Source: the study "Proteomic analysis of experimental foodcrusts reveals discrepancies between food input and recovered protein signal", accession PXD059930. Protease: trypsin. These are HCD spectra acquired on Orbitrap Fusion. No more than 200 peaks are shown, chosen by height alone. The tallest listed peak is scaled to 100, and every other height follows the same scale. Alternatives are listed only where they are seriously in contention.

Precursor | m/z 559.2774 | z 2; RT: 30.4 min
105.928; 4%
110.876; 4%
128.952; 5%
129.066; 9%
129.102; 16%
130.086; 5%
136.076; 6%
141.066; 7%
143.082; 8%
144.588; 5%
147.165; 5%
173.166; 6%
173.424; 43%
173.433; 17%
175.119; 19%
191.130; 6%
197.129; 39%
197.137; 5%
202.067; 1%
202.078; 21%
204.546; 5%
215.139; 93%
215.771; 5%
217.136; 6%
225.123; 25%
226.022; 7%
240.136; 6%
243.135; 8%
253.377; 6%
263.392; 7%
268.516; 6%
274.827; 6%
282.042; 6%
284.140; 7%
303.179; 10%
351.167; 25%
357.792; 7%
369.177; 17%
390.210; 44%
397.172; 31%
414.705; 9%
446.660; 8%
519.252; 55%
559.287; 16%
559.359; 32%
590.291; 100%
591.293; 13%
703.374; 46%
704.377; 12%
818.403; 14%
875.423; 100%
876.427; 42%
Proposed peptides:
* EIGDLAESGAR	very strong
Modified residues: none; Precursor mass error: -0.8 ppm; Explained intensity: 62%; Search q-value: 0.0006; Observed mass: 1116.540 Da
Peak labels: y(1)+ (175.119), y(3)+ (303.179), y(4)+ (390.210), y(5)+ (519.252), y(6)+ (590.291), y(7)+ (703.374), y(8)+ (818.403), y(9)+ (875.423), b(2)+ (243.135), b(2)-H2O+ (225.123), b(4)-H2O+ (397.172), a(2)+ (215.139), int. GA (129.066), y(6)+ isotope (591.293), y(7)+ isotope (704.377), y(9)+ isotope (876.427)